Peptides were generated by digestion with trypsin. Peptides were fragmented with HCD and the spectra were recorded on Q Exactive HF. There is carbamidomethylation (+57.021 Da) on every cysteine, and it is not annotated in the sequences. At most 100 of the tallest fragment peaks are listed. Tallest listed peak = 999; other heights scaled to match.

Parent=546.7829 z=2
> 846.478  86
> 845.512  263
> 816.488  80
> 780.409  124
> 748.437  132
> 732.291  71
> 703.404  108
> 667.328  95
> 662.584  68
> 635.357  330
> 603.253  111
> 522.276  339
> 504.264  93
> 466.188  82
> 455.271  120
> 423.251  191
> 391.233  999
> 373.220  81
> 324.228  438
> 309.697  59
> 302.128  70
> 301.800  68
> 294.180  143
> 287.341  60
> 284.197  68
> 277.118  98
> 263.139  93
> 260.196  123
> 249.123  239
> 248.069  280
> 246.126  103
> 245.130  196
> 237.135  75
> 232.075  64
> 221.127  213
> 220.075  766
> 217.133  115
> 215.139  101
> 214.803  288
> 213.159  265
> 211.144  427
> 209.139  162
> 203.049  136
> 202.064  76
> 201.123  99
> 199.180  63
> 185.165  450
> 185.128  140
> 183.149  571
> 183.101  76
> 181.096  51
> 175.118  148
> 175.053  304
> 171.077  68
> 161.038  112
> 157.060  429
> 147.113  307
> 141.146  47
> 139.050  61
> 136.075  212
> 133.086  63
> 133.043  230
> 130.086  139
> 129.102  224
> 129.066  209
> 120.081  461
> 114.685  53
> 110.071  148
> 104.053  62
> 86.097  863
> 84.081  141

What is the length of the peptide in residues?
9 residues in total.

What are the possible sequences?
CSPIIMPFK
Chance of being right: 0.99

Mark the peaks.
{"147.113": "y1", "294.180": "y2", "391.233": "y3", "522.276": "y4", "635.357": "y5", "748.437": "y6", "423.251": "y7 2+", "248.069": "b2", "129.102": "y1-H2O", "130.086": "y1-NH3", "373.220": "y3-H2O", "504.264": "y4-H2O", "133.043": "a1", "220.075": "a2", "324.228": "int. PII", "455.271": "int. PIIM", "84.081": "imm K-NH3", "86.097": "imm L/I", "104.053": "imm M", "120.081": "imm F"}

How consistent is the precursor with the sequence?
By calculation the m/z is 546.7827, which means an error of +0.4 ppm.

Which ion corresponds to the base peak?
The ion at m/z 391.233 is y3, corresponding to the last 3 residues (PFK), charge 1+.

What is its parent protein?
Ensconsin (Map7, O88735, Mus musculus), residues 253 to 261.